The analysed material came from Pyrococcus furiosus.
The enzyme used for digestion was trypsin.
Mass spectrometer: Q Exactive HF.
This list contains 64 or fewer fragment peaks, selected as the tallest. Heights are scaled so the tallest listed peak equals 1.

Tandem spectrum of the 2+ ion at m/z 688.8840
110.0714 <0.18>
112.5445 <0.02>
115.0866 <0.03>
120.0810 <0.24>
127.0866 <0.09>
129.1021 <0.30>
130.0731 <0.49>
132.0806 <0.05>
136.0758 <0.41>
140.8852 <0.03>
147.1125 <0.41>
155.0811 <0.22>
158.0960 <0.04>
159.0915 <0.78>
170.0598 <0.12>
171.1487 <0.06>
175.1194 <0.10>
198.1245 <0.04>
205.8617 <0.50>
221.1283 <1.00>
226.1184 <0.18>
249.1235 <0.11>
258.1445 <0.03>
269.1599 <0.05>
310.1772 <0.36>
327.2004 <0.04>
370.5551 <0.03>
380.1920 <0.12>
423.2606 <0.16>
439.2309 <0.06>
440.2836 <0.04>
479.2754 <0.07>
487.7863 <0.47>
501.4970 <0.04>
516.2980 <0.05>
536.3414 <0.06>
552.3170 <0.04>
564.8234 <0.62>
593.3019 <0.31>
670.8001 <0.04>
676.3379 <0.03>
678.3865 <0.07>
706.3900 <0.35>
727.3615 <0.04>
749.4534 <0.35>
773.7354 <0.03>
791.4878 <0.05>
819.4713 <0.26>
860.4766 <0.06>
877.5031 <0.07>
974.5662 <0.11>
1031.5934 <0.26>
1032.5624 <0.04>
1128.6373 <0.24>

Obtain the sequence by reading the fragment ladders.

The precursor at m/z 688.8840 with charge 2+ has a neutral mass of 1375.753 Da.

y ladder as read from the C-terminus, with water plus a proton (19.018) as the base:
y1 147.1125: +128.0947 = K
y2 310.1772: +163.0647 = Y
y3 423.2606: +113.0834 = L/I
y4 536.3414: +113.0808 = L/I
y? 749.4534: +213.1120 = a gap, perhaps G + R, or N + V
y? 877.5031: +128.0497 = Q
y? 974.5662: +97.0631 = P
y? 1031.5934: +57.0272 = G
y? 1128.6373: +97.0439 = P
From: last y ion; to: whole peptide (MH+); difference: 248.12 = a gap, perhaps F + T

From these steps alone: <gap 248.12>PGPQ<gap 213.1120>LLYK. Leu and Ile weigh the same, so both are written L.

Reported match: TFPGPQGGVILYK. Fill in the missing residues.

TF weighs 248.116, for the gap of 248.12.
GGV weighs 213.111, for the gap of 213.1120.
Peptide mass: 1375.750 Da (calculated).

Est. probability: 0.99
Ion assignments: a2 221.1283, y11^2 564.8234, y9^2 487.7863, y1 147.1125, imm(Y) 136.0758, y2 310.1772, y7 749.4534, y1-H2O 129.1021, y10 1031.5934, imm(F) 120.0810, y11 1128.6373, int(PG) 155.0811, int(PQ) 226.1184, y3 423.2606, int(PGPQ) 380.1920, y9 974.5662, b2 249.1235, int(PG-CO) 127.0866, y9-NH3^2 479.2754, y8 877.5031, y8-NH3 860.4766, y4 536.3414, int(PQGGV) 439.2309, y10^2 516.2980, int(PQ-CO) 198.1245, int(PQGGVI) 552.3170, int(GGVI) 327.2004